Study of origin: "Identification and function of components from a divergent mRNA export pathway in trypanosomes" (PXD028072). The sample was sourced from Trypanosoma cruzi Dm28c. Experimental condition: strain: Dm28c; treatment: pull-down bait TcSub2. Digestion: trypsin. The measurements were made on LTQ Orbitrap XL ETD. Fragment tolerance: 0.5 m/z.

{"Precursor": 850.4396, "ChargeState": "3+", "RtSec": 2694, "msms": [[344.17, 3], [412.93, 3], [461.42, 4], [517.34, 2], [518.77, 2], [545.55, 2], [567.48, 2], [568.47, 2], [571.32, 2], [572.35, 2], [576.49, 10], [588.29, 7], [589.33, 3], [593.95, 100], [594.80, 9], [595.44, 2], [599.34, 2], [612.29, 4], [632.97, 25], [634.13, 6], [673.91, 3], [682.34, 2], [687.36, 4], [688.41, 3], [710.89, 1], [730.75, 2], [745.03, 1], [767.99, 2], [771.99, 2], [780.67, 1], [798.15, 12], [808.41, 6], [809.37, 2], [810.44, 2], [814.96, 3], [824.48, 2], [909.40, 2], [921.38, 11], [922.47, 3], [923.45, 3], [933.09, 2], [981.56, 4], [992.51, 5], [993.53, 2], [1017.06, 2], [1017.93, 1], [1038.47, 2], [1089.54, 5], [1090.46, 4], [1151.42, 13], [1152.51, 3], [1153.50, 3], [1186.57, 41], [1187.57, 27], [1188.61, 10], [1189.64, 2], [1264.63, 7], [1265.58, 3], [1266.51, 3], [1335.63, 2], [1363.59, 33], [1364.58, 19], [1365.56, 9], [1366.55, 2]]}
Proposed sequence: (pyro)-QSC(cam)PRPVTQNLVPPAPHVAPSTGR
Est. probability: 99%
Error: +0.0 ppm | Bond coverage: 12 of 23 | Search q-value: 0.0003
Peak assignments:
y5	517.34
y6	588.29
y7	687.36
y7^2	344.17
y8^2	412.93
y9	921.38
y10	992.51
y11	1089.54
y12	1186.57
y12^2	593.95
b5	612.29
b7	808.41
b10	1151.42
b10^2	576.49
b11	1264.63
b11^2	632.97
b12	1363.59
b12^2	682.34
b15^2	814.96
b18^2	981.56
y6+i	589.33
b7+i	809.37
y9+i	922.47
y10+i	993.53
y11+i	1090.46
b10+i	1152.51
y12+i	1187.57
b11+i	1265.58
b12+i	1364.58